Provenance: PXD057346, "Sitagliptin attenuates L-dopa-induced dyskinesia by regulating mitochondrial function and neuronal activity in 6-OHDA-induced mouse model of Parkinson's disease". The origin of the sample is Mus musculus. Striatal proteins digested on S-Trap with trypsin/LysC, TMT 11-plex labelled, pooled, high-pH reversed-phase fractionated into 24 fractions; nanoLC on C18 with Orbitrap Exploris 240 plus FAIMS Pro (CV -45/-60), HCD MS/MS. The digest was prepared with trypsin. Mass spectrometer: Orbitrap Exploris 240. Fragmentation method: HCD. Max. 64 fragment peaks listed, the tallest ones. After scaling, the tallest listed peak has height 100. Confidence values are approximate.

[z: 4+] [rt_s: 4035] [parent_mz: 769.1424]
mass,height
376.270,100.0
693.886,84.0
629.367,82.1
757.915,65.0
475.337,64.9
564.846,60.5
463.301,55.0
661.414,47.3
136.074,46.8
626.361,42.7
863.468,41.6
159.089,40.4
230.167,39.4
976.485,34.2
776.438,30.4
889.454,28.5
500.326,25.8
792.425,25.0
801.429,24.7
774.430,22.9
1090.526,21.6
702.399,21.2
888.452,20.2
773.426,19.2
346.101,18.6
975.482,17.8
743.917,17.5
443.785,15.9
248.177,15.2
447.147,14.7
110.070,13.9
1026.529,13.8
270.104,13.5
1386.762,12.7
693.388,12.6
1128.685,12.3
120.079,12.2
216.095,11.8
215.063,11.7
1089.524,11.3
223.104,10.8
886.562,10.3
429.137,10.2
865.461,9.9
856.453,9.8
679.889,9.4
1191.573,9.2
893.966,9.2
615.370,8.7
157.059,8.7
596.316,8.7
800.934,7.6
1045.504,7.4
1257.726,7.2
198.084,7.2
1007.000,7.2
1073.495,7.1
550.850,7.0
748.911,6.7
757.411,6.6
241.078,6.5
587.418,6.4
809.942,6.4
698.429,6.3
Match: [TMT6plex]-K[TMT6plex]VAELEEEQSQGSSSYSDWVK[TMT6plex]
ID confidence: 0.99
Precursor error: -14.8 ppm
Explained intensity: 62%
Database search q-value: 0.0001
From protein: Microtubule-associated protein 1A (Map1a, Q9QYR6)
Protein's organism: Mus musculus
Order not shown by the fragments: V2-E4
Annotated peaks: y1 (376.270), y2 (475.337), y3 (661.414), y4 (776.438), y5 (863.468), y6 (1026.529), b1 (587.418), b4 (886.562), b4(2+) (443.785), b5(2+) (500.326), b6 (1128.685), b6(2+) (564.846), b7 (1257.726), b7(2+) (629.367), b8 (1386.762), b8(2+) (693.886), b9(2+) (757.915), b10(2+) (801.429), b11(2+) (865.461), b12(2+) (893.966), b9-H2O(2+) (748.911), b10-H2O(2+) (792.425), b11-H2O(2+) (856.453), internal QS-H2O (198.084), internal QS (216.095), Imm-Y (136.074), Imm-W (159.089), whole tag (230.167)